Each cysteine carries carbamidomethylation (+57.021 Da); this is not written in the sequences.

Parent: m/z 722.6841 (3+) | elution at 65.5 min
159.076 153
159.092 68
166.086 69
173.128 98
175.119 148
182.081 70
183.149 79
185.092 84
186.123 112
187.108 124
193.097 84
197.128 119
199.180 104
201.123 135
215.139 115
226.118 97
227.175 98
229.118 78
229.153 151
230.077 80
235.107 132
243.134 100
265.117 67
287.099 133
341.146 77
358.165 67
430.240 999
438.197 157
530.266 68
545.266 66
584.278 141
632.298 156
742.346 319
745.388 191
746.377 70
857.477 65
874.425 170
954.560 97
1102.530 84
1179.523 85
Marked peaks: y4 (430.240), b8 (742.346), y7 (745.388), y8 (874.425), int DPPQ (438.197), y6 (632.298), b2 (159.076), y1 (175.119), int LS (201.123), int LE-CO (215.139), int LE (243.134), int LS-CO (173.128), int PQ (226.118), int PS (185.092), y10 (1102.530), int DL (229.118), int PQD (341.146), b6 (530.266), y5 (545.266)
Peptide matches:
1. SASAGRPDPPQDLELSDPSAR - 0.99
Chemical formula: C89H144N28O35 | Intensity explained: 62% | Protein match: Neural cell adhesion molecule L1 (nfasca, A0AB32U331) | Precursor neutral mass: 2165.030 Da

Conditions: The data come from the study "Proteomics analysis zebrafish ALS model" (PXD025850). Organism of origin: Danio rerio. Experimental condition: material: whole larvae; time: 6 days post fertilization. For digestion, trypsin was used. Analysis was carried out on Q Exactive.